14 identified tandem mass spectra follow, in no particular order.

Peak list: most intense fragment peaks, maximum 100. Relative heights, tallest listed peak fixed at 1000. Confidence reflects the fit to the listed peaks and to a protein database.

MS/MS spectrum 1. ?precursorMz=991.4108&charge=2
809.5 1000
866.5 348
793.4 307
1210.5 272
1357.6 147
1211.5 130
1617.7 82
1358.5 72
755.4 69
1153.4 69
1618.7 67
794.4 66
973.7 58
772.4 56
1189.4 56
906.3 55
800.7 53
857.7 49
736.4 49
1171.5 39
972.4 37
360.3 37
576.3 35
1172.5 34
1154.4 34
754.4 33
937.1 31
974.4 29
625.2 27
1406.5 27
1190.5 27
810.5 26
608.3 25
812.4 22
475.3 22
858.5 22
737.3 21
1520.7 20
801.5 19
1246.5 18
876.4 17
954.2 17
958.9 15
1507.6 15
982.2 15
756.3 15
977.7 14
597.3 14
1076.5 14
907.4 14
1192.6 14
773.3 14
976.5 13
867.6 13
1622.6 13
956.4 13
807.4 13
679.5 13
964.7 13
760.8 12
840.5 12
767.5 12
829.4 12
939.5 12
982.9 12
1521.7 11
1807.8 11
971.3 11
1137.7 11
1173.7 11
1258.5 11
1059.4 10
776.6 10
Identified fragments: y3 +ANR 360.3, y4 +D 475.3, y5 +T 576.3, y6 +C(cam) 736.4, y7 +G 793.4, y8 +I 906.3, y10 +C(cam)S 1153.4, y11 +G 1210.5, y12 +F 1357.6, y14 +PY 1617.7, y14^2 809.5, y15^2 +N 866.5, b5 625.2, b6 +F 772.4, b10 1189.4, b11 +G 1246.5, b12 +C(cam) 1406.5, b13 +T 1507.6, b14 +D 1622.6, b5-NH3 608.3, b6-H2O 754.4, b6-NH3 755.4, b7-NH3 812.4, b8-NH3 972.4, b10-H2O 1171.5, y6+i 737.3, b6-NH3+i 756.3, b6+i 773.3, y7+i 794.4, y8+i 907.4, y10+i 1154.4, b10+i 1190.5, y11+i 1211.5, y12+i 1358.5, y14+i 1618.7
Rank 1: SYNPYFGC(cam)SIGC(cam)TDANR
Confidence: 99%
Could also be: n/a
Calculated mass: 1980.8094 Da | Protein match: Signal peptide, CUB and EGF-like domain-containing protein 1 (CGI_10004590, K1PHT2) | Taxon: Magallana gigas

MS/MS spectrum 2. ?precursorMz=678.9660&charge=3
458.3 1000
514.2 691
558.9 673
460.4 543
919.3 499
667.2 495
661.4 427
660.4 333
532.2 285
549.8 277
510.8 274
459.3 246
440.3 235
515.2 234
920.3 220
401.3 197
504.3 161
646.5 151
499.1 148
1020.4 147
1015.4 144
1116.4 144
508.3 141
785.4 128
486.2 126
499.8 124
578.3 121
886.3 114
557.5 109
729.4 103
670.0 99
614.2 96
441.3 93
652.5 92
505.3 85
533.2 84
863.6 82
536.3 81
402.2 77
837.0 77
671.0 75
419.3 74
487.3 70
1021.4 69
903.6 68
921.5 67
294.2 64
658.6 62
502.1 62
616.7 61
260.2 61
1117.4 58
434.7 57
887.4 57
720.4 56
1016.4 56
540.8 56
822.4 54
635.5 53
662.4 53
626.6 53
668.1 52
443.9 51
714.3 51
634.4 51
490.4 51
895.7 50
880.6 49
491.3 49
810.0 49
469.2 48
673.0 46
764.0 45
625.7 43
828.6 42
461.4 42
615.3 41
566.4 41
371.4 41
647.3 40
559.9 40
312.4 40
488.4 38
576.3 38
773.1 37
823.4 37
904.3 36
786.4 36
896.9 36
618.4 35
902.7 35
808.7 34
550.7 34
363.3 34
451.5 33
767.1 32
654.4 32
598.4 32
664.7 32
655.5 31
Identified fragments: y5 578.3, y7 +DE 822.4, y8 +P 919.3, y8^2 460.4, y9 +T 1020.4, y9^2 510.8, y11^2 +TE 625.7, y12^2 +A 661.4, b3 +RED 401.3, b6 +TPD 714.3, b7 +A 785.4, b8 +T 886.3, b9 +E 1015.4, b9^2 508.3, b10 +T 1116.4, b10^2 558.9, b13^2 +PDE 729.4, b9-H2O^2 499.1, b10-H2O^2 549.8, b7+i 786.4, y7+i 823.4, b8+i 887.4, y8+i 920.3, b9+i 1016.4, y9+i 1021.4, b10+i 1117.4
Rank 1: REDTPDATETPDESQSTR
Confidence: 99%
Could also be: n/a
Calculated mass: 2033.8774 Da

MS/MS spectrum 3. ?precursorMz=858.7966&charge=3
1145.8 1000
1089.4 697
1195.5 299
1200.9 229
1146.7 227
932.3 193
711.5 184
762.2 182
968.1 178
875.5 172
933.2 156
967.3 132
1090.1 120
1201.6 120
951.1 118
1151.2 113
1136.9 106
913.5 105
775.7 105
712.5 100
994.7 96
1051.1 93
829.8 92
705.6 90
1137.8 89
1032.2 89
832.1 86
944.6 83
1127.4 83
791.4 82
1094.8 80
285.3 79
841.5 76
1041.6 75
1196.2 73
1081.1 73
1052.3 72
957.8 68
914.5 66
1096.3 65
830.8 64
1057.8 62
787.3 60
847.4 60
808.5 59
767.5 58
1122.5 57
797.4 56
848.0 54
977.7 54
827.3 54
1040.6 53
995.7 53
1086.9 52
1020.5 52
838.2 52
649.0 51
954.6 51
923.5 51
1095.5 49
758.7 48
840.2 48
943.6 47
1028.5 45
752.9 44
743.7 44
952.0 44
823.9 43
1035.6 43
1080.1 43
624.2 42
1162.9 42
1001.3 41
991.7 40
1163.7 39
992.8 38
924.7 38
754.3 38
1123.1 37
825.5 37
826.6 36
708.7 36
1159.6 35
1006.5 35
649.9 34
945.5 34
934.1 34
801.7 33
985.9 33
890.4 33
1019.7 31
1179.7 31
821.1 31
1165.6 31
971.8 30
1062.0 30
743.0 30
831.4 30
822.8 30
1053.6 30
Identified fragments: y6 711.5, y8 +SD 913.5, y9 +D 1028.5, y10 +M 1159.6, y12^2 +IH 705.6, y13^2 +I 762.2, y16^2 +INL 932.3, y18^2 +EA 1032.2, y19^2 +N 1089.4, y20^2 +L 1145.8, y21^2 +V 1195.5, b3 +NAV 285.3, b8 825.5, b11 +NLI 1165.6, b21^2 1151.2, b22^2 +V 1200.9, y8+i 914.5
Rank 1: NAVLNEAINLIIHMDSDPNLLVR
Confidence: 99%
Could also be: n/a
Calculated mass: 2573.3636 Da

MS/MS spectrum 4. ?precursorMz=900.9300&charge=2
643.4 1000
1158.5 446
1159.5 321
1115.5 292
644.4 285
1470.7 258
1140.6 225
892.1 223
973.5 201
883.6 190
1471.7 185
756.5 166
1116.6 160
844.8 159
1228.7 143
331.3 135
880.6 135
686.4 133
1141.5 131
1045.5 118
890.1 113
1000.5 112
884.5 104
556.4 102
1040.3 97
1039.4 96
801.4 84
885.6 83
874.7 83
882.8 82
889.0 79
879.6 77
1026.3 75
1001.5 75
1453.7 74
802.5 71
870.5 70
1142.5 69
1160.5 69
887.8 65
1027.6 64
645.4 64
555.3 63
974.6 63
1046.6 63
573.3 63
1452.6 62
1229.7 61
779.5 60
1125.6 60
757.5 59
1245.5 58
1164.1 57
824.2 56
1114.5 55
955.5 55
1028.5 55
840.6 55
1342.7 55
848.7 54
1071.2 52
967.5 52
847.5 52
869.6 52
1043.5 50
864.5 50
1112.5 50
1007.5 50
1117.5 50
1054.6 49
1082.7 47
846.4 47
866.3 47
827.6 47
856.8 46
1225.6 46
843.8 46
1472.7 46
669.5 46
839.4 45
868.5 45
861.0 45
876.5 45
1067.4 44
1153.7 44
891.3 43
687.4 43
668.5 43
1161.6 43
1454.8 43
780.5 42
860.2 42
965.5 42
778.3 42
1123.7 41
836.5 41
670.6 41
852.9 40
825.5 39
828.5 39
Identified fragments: y3 +PSK 331.3, y6 +PSQ 643.4, y7 +L 756.5, y9 +DE 1000.5, y10 +D 1115.5, y11 +L 1228.7, b5 573.3, b6 +L 686.4, b7 +D 801.4, b9 +DE 1045.5, b10 +L 1158.5, b12 +PS 1342.7, b13 +Q 1470.7, y8-NH3 868.5, b5-H2O 555.3, b5-NH3 556.4, b6-NH3 669.5, b9-H2O 1027.6, b10-H2O 1140.6, b13-H2O 1452.6, b13-NH3 1453.7, parent-H2O^2 892.1, y6+i 644.4, b6+i 687.4, y7+i 757.5, y9+i 1001.5, b9+i 1046.6, y10+i 1116.6, b10+i 1159.5, y11+i 1229.7, b13-NH3+i 1454.8, b13+i 1471.7
Rank 1: DQTDLLDDELPSQPSK
Confidence: 99%
Could also be: n/a
Calculated mass: 1799.8425 Da

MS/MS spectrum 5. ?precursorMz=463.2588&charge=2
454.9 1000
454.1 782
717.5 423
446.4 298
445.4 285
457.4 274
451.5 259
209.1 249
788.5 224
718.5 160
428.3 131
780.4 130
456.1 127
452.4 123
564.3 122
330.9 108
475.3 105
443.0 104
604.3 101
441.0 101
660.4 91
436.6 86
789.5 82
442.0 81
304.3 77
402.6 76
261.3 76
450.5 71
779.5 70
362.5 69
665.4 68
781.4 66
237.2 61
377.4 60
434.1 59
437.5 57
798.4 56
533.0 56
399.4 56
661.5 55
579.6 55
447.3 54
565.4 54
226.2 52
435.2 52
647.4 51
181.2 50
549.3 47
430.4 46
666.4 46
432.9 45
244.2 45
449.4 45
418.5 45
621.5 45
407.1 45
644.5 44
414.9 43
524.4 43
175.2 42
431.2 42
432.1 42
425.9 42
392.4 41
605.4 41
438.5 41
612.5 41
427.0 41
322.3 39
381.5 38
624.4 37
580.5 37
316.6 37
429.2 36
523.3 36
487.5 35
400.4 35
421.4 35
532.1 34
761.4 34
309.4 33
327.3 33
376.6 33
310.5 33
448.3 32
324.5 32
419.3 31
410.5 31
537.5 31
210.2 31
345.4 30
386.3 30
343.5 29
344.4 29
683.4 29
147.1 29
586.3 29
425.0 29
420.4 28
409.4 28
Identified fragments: y1 +K 147.1, y2 +N 261.3, y4 +IT 475.3, y5 +E 604.3, y6 +L 717.5, y7 +A 788.5, b2 +HA 209.1, b5 +LEI 564.3, b6 +T 665.4, b7 +N 779.5, y5-H2O 586.3, b6-H2O 647.4, b7-H2O 761.4, a2 181.2, parent-H2O^2 454.1, b5+i 565.4, y5+i 605.4, y6+i 718.5, y7+i 789.5
Rank 1: HALEITNK
Confidence: 99%
Could also be: n/a
Calculated mass: 924.5029 Da

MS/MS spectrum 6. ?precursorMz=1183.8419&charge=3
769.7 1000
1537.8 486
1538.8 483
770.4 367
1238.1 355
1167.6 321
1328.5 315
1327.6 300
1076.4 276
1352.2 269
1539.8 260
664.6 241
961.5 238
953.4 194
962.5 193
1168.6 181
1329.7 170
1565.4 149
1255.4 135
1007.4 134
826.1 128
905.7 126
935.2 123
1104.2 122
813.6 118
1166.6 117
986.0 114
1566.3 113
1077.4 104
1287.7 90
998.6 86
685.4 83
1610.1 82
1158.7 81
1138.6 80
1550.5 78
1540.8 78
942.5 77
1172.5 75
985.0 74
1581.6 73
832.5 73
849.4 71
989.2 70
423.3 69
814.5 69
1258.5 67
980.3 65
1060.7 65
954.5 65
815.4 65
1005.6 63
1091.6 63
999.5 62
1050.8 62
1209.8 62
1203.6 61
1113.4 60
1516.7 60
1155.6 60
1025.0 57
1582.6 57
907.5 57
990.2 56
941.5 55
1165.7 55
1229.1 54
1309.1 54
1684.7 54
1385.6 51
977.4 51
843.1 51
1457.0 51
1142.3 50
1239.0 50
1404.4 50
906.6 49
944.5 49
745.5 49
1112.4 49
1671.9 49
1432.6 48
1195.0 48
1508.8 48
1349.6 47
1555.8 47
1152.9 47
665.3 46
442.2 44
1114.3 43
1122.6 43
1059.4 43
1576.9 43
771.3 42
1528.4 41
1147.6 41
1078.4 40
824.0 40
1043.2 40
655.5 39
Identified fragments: y7 813.6, y8 +E 942.5, y11 +PAG 1167.6, y12 +C(cam) 1327.6, y12^2 664.6, y14 +PI 1537.8, y14^2 769.7, y15^2 +I 826.1, y18^2 +TGC(cam) 985.0, y21^2 +DTM 1158.7, y28^2 1516.7, b8 849.4, b9 +Q 977.4, b10 +V 1076.4, b13 +GTD 1349.6, b15 +TM 1581.6, b14-H2O 1432.6, y7+i 814.5, b10+i 1077.4, y11+i 1168.6, y12+i 1328.5, y14+i 1538.8, b15+i 1582.6
Rank 1: C(cam)GDGQTTEQVGTDTMTGC(cam)IPIC(cam)PAGEEYVSTSK
Confidence: 99%
Could also be: n/a
Calculated mass: 3548.5052 Da

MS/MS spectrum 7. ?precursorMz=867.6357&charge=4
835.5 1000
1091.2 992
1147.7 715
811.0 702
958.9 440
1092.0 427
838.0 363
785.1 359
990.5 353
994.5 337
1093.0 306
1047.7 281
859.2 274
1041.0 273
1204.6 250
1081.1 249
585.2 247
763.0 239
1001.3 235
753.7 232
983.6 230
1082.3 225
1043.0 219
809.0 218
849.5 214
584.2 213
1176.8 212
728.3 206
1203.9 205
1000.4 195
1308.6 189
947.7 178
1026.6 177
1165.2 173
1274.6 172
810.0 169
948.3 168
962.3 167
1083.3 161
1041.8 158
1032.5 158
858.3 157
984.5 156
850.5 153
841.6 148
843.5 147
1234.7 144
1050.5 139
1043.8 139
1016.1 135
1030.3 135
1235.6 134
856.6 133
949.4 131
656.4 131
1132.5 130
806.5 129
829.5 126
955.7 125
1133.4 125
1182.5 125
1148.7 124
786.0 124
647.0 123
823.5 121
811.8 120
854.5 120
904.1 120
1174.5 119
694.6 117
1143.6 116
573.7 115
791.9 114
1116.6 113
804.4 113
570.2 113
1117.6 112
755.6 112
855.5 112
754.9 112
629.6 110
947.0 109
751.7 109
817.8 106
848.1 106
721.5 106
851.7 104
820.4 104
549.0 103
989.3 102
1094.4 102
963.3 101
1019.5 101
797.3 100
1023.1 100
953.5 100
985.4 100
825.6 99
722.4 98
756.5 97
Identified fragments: y9 994.5, y11 +MG 1182.5, y18^2 1041.0, y19^2 +T 1091.2, y20^2 +L 1147.7, b5 585.2, b8 +GIV 854.5, b10 +FD 1116.6, b20^2 1143.6
Rank 1: VELKDGIVFDGLTDAYDHC(cam)HMGNC(cam)AENTASK
Confidence: 99%
Could also be: n/a
Calculated mass: 3466.5228 Da

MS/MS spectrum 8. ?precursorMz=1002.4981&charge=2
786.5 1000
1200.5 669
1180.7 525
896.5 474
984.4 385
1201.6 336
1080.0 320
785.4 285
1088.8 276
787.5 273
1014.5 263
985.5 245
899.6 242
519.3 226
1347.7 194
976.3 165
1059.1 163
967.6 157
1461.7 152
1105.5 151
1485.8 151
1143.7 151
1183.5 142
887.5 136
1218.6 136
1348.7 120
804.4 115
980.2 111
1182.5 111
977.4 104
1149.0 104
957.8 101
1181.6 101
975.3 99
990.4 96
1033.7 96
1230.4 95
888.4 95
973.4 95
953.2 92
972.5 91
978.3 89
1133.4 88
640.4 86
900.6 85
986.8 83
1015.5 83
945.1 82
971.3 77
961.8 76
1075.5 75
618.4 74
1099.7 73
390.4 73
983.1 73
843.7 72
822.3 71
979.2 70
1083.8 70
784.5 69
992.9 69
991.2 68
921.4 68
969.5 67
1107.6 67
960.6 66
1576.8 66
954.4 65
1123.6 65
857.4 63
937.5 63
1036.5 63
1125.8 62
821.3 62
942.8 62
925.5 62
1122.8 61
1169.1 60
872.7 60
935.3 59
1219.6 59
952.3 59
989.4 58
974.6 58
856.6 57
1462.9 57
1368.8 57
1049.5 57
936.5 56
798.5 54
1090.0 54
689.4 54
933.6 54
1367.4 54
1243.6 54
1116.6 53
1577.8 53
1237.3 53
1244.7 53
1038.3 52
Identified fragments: y4 390.4, y5 +E 519.3, y6 +V 618.4, y7 +A 689.4, y8 +P 786.5, y9 +L 899.6, y10 +D 1014.5, y11 +E 1143.7, y12 +G 1200.5, y13 +F 1347.7, y14 +N 1461.7, y15 +D 1576.8, y17^2 +SQ 896.5, b7 804.4, b9 +GE 990.4, b10 +D 1105.5, b11 +L 1218.6, b14 +PAV 1485.8, y17-H2O^2 887.5, b6-NH3 640.4, b9-H2O 972.5, b9-NH3 973.4, y9+i 900.6, b9-NH3+i 974.6, b9+i 991.2, y10+i 1015.5, y12+i 1201.6, b11+i 1219.6, y13+i 1348.7, y14+i 1462.9, y15+i 1577.8
Rank 1: LVSQDNFGEDLPAVEAATK
Confidence: 99%
Could also be: n/a
Calculated mass: 2002.9848 Da | Protein match: Spectrin beta chain (CGI_10013845, K1QFR9) | Taxon: Magallana gigas

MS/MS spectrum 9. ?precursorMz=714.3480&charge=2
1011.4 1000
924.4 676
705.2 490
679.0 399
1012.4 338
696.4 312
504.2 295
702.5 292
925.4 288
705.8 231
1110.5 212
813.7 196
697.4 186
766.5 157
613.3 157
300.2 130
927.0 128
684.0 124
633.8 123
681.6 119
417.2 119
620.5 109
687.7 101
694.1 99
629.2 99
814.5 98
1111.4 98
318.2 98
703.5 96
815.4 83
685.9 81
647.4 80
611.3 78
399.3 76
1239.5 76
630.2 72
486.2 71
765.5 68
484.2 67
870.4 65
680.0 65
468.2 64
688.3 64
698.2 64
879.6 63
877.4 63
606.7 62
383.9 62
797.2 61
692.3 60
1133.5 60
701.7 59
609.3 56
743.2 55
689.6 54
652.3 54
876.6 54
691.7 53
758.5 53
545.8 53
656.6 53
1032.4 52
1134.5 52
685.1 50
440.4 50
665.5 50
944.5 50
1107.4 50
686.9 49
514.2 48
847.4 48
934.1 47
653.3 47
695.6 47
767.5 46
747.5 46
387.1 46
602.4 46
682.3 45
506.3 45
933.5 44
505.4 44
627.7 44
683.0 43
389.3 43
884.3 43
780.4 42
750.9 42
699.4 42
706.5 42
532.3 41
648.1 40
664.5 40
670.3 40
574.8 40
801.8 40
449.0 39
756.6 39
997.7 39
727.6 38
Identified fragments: y4 484.2, y5 +E 613.3, y8 +PTI 924.4, y9 +S 1011.4, y10 +V 1110.5, y11 +E 1239.5, y11^2 620.5, b3 +STE 318.2, b4 +V 417.2, b5 +S 504.2, b7 +PT 702.5, b9 +IE 944.5, b10 +Y 1107.4, b3-H2O 300.2, b4-H2O 399.3, b5-H2O 486.2, a4 389.3, parent-H2O^2 705.2, b5+i 505.4, b7+i 703.5, y8+i 925.4, y9+i 1012.4, y10+i 1111.4
Rank 1: STEVSPTIEYSSK
Confidence: 99%
Could also be: n/a
Calculated mass: 1426.6828 Da

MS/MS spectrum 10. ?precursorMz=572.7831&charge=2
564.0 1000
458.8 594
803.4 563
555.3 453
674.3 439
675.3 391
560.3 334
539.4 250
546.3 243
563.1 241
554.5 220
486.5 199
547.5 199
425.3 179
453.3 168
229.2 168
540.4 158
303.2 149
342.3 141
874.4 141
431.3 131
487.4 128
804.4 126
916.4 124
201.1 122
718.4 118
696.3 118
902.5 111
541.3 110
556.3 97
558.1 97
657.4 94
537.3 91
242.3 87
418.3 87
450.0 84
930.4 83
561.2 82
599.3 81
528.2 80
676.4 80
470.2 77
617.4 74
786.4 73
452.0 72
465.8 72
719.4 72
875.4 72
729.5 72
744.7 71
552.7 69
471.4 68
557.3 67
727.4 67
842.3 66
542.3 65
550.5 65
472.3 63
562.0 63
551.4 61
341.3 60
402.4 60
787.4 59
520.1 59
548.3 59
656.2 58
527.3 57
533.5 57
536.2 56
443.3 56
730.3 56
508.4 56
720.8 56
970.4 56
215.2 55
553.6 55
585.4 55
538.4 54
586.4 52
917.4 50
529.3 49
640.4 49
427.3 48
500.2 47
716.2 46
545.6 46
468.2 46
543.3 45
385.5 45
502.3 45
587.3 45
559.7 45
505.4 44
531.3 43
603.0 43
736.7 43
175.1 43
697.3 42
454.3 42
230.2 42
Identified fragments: y1 +R 175.1, y2 +Q 303.2, y3 +D 418.3, y4 +Q 546.3, y5 +E 675.3, y6 +Q 803.4, y7 +I 916.4, y7^2 458.8, b2 +DI 229.2, b3 +I 342.3, b4 +Q 470.2, b5 +E 599.3, b6 +Q 727.4, b7 +D 842.3, b8 +Q 970.4, y4-H2O 528.2, y6-NH3 786.4, b4-NH3 453.3, a2 201.1, parent-H2O^2 564.0, b4-NH3+i 454.3, y5+i 676.4, y6+i 804.4, y7+i 917.4
Rank 1: DIIQEQDQR
Confidence: 99%
Could also be: n/a
Calculated mass: 1143.5520 Da

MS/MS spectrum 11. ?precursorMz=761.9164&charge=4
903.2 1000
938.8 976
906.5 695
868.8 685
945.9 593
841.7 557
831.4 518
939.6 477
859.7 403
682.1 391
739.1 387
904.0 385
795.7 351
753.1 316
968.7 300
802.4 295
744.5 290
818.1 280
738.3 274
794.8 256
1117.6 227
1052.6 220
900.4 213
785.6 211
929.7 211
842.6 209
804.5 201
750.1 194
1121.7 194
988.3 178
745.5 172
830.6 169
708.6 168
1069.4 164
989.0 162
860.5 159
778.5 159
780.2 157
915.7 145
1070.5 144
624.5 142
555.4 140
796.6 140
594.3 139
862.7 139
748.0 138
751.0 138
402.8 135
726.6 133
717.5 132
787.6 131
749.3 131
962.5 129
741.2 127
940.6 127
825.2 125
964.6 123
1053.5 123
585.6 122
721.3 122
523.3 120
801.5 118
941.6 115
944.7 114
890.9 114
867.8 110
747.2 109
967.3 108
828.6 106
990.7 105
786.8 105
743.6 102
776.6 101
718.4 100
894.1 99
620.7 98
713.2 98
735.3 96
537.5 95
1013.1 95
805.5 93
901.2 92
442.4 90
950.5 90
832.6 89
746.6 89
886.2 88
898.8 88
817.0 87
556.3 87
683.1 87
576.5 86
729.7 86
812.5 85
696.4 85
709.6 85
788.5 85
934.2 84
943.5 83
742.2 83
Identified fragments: y4 523.3, y5 +A 594.3, y7 +PI 804.5, y12^2 682.1, y15^2 +ELL 859.7, y16^2 +S 903.2, y17^2 +A 938.8, y18^2 +V 988.3, y24^3 868.8, y25^3 +L 906.5, b5 442.4, b6 +L 555.4, b9 +SAV 812.5, b16^2 785.6, y19^2 or b11-H2O 1052.6, y7+i 805.5
Rank 1: AASVLLSAVEEVASELLDSIDKPIAFQTK
Confidence: 99%
Could also be: n/a
Calculated mass: 3043.6329 Da | Protein match: Latrophilin-3 (A0A8W8IV05) | Taxon: Magallana gigas

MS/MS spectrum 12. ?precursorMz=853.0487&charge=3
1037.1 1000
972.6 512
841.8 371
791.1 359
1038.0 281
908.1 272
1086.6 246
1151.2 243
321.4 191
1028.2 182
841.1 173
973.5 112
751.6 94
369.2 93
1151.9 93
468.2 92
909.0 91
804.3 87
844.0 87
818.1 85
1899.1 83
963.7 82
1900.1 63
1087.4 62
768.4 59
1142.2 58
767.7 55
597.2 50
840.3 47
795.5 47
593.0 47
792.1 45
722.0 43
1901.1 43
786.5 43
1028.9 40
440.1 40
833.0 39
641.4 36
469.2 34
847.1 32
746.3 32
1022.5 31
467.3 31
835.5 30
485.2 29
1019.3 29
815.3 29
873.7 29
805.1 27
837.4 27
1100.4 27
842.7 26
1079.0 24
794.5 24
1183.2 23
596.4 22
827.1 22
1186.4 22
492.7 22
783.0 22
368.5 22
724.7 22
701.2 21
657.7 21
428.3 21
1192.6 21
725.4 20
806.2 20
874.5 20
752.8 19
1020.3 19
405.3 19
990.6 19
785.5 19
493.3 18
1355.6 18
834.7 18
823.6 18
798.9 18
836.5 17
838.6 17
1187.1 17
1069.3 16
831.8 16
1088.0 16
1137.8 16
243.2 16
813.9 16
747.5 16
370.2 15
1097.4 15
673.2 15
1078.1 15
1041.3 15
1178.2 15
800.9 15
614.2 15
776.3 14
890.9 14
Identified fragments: y6 641.4, y6^2 321.4, y8^2 +VD 428.3, y11^2 +AEE 593.0, y13^2 +EE 722.0, y14^2 +E 786.5, y16^2 +DQ 908.1, y17^2 +E 972.6, y19^2 +VE 1086.6, y20^2 +E 1151.2, y8-H2O 837.4, y17-H2O^2 963.7, y20-H2O^2 1142.2, b3-NH3 369.2, b5-H2O 596.4, b5-NH3 597.2, b7-H2O 840.3, b4-NH3 or y4-NH3 468.2, b7-NH3 or y15-H2O^2 841.1, b18-H2O^2 or y18-H2O^2 1028.2, y18^2 or b18^2 1037.1
Rank 1: QQEVEEDQEEEAEEVDGVPGRR
Confidence: 99%
Could also be: n/a
Calculated mass: 2556.1212 Da

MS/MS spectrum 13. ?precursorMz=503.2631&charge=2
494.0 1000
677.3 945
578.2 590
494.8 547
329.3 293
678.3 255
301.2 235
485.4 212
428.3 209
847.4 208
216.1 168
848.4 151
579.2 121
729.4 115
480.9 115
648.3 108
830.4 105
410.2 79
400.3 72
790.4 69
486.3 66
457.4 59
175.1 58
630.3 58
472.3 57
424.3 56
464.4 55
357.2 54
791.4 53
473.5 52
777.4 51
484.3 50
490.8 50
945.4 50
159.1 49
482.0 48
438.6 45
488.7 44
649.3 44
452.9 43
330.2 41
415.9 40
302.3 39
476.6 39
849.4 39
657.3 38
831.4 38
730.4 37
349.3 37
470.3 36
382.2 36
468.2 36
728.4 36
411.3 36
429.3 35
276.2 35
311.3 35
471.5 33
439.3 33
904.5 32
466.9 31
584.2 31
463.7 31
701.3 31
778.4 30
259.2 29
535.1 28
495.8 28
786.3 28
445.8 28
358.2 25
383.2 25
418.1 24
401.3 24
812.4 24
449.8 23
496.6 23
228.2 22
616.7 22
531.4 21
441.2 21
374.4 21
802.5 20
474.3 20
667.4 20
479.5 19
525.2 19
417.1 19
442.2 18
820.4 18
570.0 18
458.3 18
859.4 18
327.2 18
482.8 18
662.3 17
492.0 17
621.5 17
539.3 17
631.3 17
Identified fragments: y4 578.2, y5 +V 677.3, y6 +I 790.4, b2 +NT 216.1, b3 +I 329.3, b4 +V 428.3, b7 +YMH 859.4, b4-H2O 410.2, a3 301.2, parent-H2O^2 494.0, b4+i 429.3, y4+i 579.2, y5+i 678.3
Rank 1: NTIVYMHK
Confidence: 90%
Could also be: n/a
Calculated mass: 1004.5113 Da

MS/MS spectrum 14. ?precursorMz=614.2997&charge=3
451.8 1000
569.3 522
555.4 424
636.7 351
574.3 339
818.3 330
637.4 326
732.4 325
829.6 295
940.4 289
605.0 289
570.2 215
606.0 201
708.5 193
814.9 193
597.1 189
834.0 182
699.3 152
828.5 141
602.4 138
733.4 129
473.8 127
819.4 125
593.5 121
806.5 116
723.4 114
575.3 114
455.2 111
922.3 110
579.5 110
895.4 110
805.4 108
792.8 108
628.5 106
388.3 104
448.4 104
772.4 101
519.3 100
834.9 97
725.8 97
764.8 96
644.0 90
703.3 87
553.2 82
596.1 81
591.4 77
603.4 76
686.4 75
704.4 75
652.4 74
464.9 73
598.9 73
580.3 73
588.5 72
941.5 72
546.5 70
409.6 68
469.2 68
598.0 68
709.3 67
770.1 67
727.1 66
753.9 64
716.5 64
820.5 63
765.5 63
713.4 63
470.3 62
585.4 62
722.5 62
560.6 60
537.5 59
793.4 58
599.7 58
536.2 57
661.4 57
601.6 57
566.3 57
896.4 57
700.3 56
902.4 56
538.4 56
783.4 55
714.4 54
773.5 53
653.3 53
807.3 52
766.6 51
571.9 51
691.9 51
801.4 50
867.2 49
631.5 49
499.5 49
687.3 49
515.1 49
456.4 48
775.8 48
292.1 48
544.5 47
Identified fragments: y3 +NVR 388.3, y4 +W 574.3, y5 +E 703.3, y6 +D 818.3, y7^2 +Q 473.8, y8^2 +Y 555.4, y9^2 +Y 636.7, y12^2 +QEV 814.9, b5 569.3, b6 +Y 732.4, b7 +Y 895.4, b7^2 448.4, b13^2 834.0, b5+i 570.2, y4+i 575.3, b6+i 733.4, y6+i 819.4, b7+i 896.4
Rank 1: IVQEVYYQDEWNVR
Confidence: 99%
Could also be: n/a
Calculated mass: 1839.8792 Da

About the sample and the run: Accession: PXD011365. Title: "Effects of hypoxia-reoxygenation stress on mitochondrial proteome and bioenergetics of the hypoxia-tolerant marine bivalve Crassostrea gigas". This sample is of Magallana gigas origin. Enzyme: trypsin. Fragment m/z values are accurate only to about 0.5.